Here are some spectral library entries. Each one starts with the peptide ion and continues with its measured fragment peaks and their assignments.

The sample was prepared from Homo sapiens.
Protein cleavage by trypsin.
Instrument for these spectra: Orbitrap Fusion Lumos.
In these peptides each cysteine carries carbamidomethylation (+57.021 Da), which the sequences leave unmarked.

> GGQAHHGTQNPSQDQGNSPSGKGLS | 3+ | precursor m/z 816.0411
[101.071,18] imm Q
[110.072,11] imm H
[129.102,21]
[143.118,8] GL-28 internal
[157.097,7] PS-28 internal
[171.112,7] GL internal
[185.092,14] PS internal
[186.124,15] GK internal
[212.103,5] NP internal
[243.109,17] b3
[244.093,8] QD internal
[295.140,7] PSQ-18 internal
[313.152,9] PSQ internal
[370.209,30] PSGK internal
[382.185,5]
[388.220,8]
[404.251,11] y4
[423.211,9] a5
[427.228,6] PSGKG internal
[428.177,23] PSQD internal
[428.695,8] b9-18^2
[429.188,10] b9-17^2
[437.700,13] b9^2
[451.206,15] b5
[457.242,6]
[461.273,12] y5
[472.213,12]
[480.722,10]
[485.716,8] b10-18^2
[486.209,14] b10-17^2
[494.722,69] b10^2
[538.235,12]
[540.316,18] PSGKGL internal
[543.247,14] b11^2
[548.304,8] y6
[556.235,9] PSQDQ internal
[560.271,11] a6
[564.257,6]
[569.247,10]
[569.742,8]
[577.758,14] b12-18^2
[578.256,17] b12-17^2
[586.765,18] b12^2
[588.265,22] b6
[595.270,7]
[627.349,13] y7-18
[628.306,6]
[633.774,6]
[641.788,9] b13-18^2
[642.287,12] b13-17^2
[645.365,50] y7
[650.794,10] b13^2
[675.305,7]
[685.319,5]
[699.300,8] b14-18^2
[699.795,10] b14-17^2
[708.307,18] b14^2
[709.298,5]
[717.309,6]
[721.340,7] y15-17^2
[727.300,5]
[728.319,10] b8-18
[729.844,14] y15^2
[732.396,17] y8
[746.334,17] b8
[762.923,6]
[763.821,6] b15-17^2
[772.336,12] b15^2
[792.340,6] b16-17^2
[798.415,6]
[800.845,6] b16^2
[814.337,7]
[846.422,9]
[856.387,7] b9-18
[857.864,9] b17^2
[858.378,8]
[874.394,25] b9
[884.364,6]
[892.378,6] b18-18^2
[892.881,10] b18-17^2
[901.380,6] b18^2
[901.883,8] b18^2 iso1
[903.451,25] y10
[960.442,6] a10
[970.437,8]
[971.412,20] b10-17
[988.435,100] b10
[1013.482,7]
[1014.482,16] y11-17
[1031.508,11] y11
[1146.546,13] y12
[1154.509,9] b12-18
[1172.524,5] b12
[1257.575,7] y13-17
[1274.589,6] y13
[1300.579,6] b13
[1361.631,7] y14
[1415.604,7] b14
[1458.714,8]
[1459.665,6]
Match confidence: very strong, 99%

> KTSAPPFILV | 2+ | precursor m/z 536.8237
[101.071,2]
[102.055,2]
[104.071,2]
[118.087,12] y1
[120.081,12] imm F
[129.103,7]
[136.076,3]
[138.093,4]
[138.128,25]
[143.118,2]
[149.045,8]
[150.988,4]
[155.070,2]
[155.118,2]
[167.056,7]
[171.114,3]
[185.165,5]
[192.999,2]
[199.181,7] IL-28 internal
[212.140,3] b2-18
[217.118,2]
[221.086,2]
[223.064,3]
[227.176,7] IL internal
[229.155,3]
[231.171,48] y2
[239.095,5]
[242.151,3]
[243.138,5] b5^2
[245.130,3] PF internal
[258.111,2]
[281.053,13]
[282.052,4]
[286.275,2]
[291.667,11] b6^2
[296.182,2]
[299.063,62]
[323.703,2]
[336.258,2]
[338.707,7]
[341.017,2]
[342.181,6] PPF internal
[342.982,3]
[344.976,4]
[346.705,2]
[349.619,6]
[351.206,5]
[358.214,6] PFI internal
[358.725,2]
[359.030,8]
[359.207,4]
[365.201,4] b7^2
[366.195,12]
[370.210,2] b4-18
[388.220,8] b4
[407.744,3]
[412.737,2] b8-18^2
[415.038,22]
[422.247,3]
[427.273,4]
[439.319,13]
[452.966,3]
[455.267,13] PPFI internal
[456.276,4]
[457.329,2]
[464.287,2]
[485.274,9] b5
[494.978,15]
[499.264,2]
[503.110,6]
[519.295,3]
[522.186,5]
[526.305,3]
[539.331,2]
[541.346,4]
[551.198,2]
[555.325,2]
[568.351,7] PPFIL internal
[583.358,3]
[613.334,3]
[681.210,2]
[684.408,2]
[685.430,9] y6
[698.231,4]
[701.405,5] a7
[704.403,3]
[711.386,6] b7-18
[714.386,3]
[729.395,88] b7
[757.342,3]
[796.475,2]
[798.472,2]
[807.458,2]
[814.485,17] a8
[824.469,13] b8-18
[842.479,100] b8
[870.444,2]
[927.568,2] a9
[955.563,11] b9
[984.474,2]
Match confidence: very strong, 99%

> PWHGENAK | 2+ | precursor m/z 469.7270
[101.071,5]
[110.072,69] imm H
[120.081,4]
[125.071,63]
[127.051,3]
[129.103,44] y1-18
[130.065,6]
[130.087,23] y1-17
[136.076,35]
[138.067,4]
[141.103,3]
[147.113,34] y1
[156.077,4]
[159.092,34] imm W
[166.062,5]
[167.094,3] HG-28 internal
[170.061,3]
[173.056,6]
[175.119,3]
[181.096,3]
[186.124,5]
[187.072,3] GE internal
[187.087,3]
[195.088,22] HG internal
[200.139,4] y2-18
[201.123,4] y2-17
[216.134,3]
[218.150,14] y2
[223.084,3]
[224.119,4]
[226.083,4]
[234.146,6]
[251.104,7]
[251.150,5]
[256.145,67] a2
[266.127,3] b2-18
[266.161,4]
[275.130,3]
[280.131,3]
[284.139,31] b2
[284.172,6]
[292.138,3]
[297.156,4]
[301.114,10] GEN internal
[306.119,8]
[315.167,6] y3-17
[321.178,6]
[324.143,19] WH internal
[328.162,42] y6^2
[332.194,17] y3
[333.154,4]
[342.153,3]
[344.157,5]
[352.140,3]
[361.153,5] b6^2
[361.664,11]
[362.174,5]
[365.194,3]
[367.665,8]
[372.152,6] GENA internal
[379.201,3]
[403.682,6]
[409.161,4]
[412.688,17] y7-17^2
[421.199,24] b3
[426.202,4]
[438.174,17] HGEN internal
[439.171,3]
[440.225,3]
[443.226,5] y4-18
[461.235,12] y4
[481.216,8]
[483.219,4]
[486.250,6]
[491.198,3]
[492.186,3]
[501.234,5] y5-17
[509.211,28]
[518.258,73] y5
[527.219,11]
[541.765,4]
[550.771,10]
[591.301,3]
[600.306,11]
[607.255,5]
[620.275,4]
[624.250,3]
[637.307,15] y6-18
[638.297,12] y6-17
[655.317,100] y6
[677.297,4]
[678.270,3]
[695.289,5]
[696.279,4]
[721.304,6] b6
[723.362,5]
[764.350,3] a7
[792.339,4] b7
[824.376,4] y7-17
[841.396,22] y7
Match confidence: very strong, 99%

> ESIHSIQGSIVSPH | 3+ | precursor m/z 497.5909
[101.071,18] imm Q
[102.055,11] a1
[110.072,22] imm H
[120.081,17]
[127.086,4]
[129.066,7]
[129.102,24]
[130.086,6]
[133.061,8]
[136.076,14]
[143.117,5]
[147.113,13]
[155.118,4]
[156.077,52] y1
[158.092,6]
[171.076,7]
[173.128,24] SI-28 internal
[175.119,19]
[185.165,10] IV-28 internal
[186.124,5]
[187.144,8]
[197.128,4]
[198.087,11]
[199.071,5] b2-18
[199.180,6]
[200.139,5]
[201.123,17] SI internal
[210.025,9]
[212.102,5]
[213.159,7] IV internal
[215.140,6]
[221.128,6]
[227.175,6]
[229.118,7]
[235.115,26]
[236.113,6]
[240.135,6]
[242.150,5] IQ internal
[251.150,6] IH internal
[252.135,6]
[253.130,100] y2
[263.104,6]
[266.151,6]
[268.166,4]
[271.176,4]
[280.130,5]
[297.156,6]
[298.142,5]
[302.166,10] a3
[311.172,25] y6-18^2
[312.659,9]
[320.174,4] y6^2
[322.150,5] y3-18
[340.161,34] y3
[364.151,5]
[373.256,4]
[383.215,11]
[389.199,5] b7-18^2
[403.713,4] y8-18^2
[405.160,5]
[421.218,13] y4-18
[426.198,11]
[439.230,43] y4
[449.216,10] b4-18
[467.223,8] b4
[480.224,4]
[481.216,5]
[486.344,9]
[489.215,5]
[516.351,5]
[518.240,7]
[536.246,25] b5-18
[552.317,11] y5
[554.259,11] b5
[621.333,10] y6-18
[624.312,18]
[629.440,4]
[631.324,14]
[639.354,6] y6
[649.333,27] b6-18
[666.356,8]
[667.349,7] b6
[678.356,6] y7-18
[696.375,17] y7
[707.377,12]
[713.456,7]
[730.481,15]
[731.496,6]
[750.358,5]
[751.364,9]
[765.411,4]
[777.397,7] b7-18
[795.402,5] b7
[807.417,5]
[834.417,7] b8-18
[852.423,7] b8
[882.437,5]
[903.446,8]
[904.421,6]
[921.442,14] b9-18
Match confidence: very strong, 99%

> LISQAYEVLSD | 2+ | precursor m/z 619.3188
[102.055,3] imm E
[114.912,3]
[120.081,8]
[129.103,5]
[134.045,19] y1
[136.076,5] imm Y
[139.279,3]
[141.103,4]
[147.112,5]
[159.537,3]
[166.053,8]
[166.480,3]
[166.880,3]
[169.134,4]
[171.149,5]
[173.128,5]
[175.119,4]
[178.052,5]
[178.337,10]
[187.144,4]
[197.129,4]
[199.144,11]
[199.181,22] a2
[201.124,21]
[201.143,5]
[203.067,17] y2-18
[210.025,7]
[213.160,6]
[216.098,6]
[221.077,100] y2
[226.119,6]
[227.176,16] b2
[229.155,3]
[233.165,5]
[235.108,5]
[272.178,3]
[273.445,3]
[279.139,7]
[287.136,9] SQA internal
[293.114,6]
[305.205,4]
[310.214,7]
[314.669,4]
[316.150,4] y3-18
[329.182,4] ISQ internal
[334.162,8] y3
[338.208,12]
[340.190,5]
[342.203,4] EVL internal
[364.147,6]
[392.183,6] YEV internal
[393.710,10]
[404.224,5]
[409.279,6]
[415.217,6] y4-18
[442.266,4] b4
[450.204,6]
[477.238,5]
[505.229,16]
[513.303,7] b5
[515.225,11]
[541.979,4]
[570.908,4]
[576.306,4]
[579.242,6]
[582.878,27]
[583.868,9]
[584.857,8]
[600.889,26]
[601.884,10]
[650.319,4]
[660.300,7]
[663.362,4]
[674.318,5]
[678.312,9]
[692.323,8]
[730.347,8]
[773.394,6]
[786.412,40]
[791.392,17]
[805.414,18] b7
[813.378,4]
[886.476,6] b8-18
[904.484,17] b8
[977.557,4]
Match confidence: very strong, 99%